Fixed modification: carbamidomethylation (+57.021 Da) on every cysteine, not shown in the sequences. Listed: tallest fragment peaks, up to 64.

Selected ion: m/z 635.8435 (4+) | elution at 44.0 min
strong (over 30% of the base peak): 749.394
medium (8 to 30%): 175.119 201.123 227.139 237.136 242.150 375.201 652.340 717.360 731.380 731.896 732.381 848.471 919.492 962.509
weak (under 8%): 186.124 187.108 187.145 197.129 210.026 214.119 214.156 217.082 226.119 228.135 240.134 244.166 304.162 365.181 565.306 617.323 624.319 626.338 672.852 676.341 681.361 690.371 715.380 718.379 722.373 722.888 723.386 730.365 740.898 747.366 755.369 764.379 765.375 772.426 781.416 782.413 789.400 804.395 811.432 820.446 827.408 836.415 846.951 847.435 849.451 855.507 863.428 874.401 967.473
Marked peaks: y1 = 175.119; y5 = 652.340; y6 = 749.394; y6++ = 375.201; y7 = 848.471; y8 = 962.509; y13++ = 731.380; b2 = 242.150; b5 = 565.306; b16++ = 846.951; y6-NH3 = 732.381; y13-H2O++ = 722.373; b12-NH3++ = 617.323; b13-NH3++ = 681.361; b14-NH3++ = 731.896; b15-NH3++ = 781.416; a2 = 214.156; internal VN-CO = 186.124; internal VS = 187.108; internal VP = 197.129; internal SI = 201.123; internal VN = 214.119; internal QV = 228.135
Top candidate: QLVSHKSISVNGQTVNVPSYQVR
Match probability: 0.90
PTMs: none
Molecular formula: C110H182N34O35
Calculated monoisotopic mass: 2539.3507 Da
Backbone bonds with an ion: 8 of 22
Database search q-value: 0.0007
Observed mass: 2539.345 Da
Residues the ladder does not order: Q1-L2, V3-H5, K6-V10, N11-V15, S19-V22

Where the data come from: Digestion: trypsin. Acquisition details: instrument Q Exactive HF, fragmentation HCD.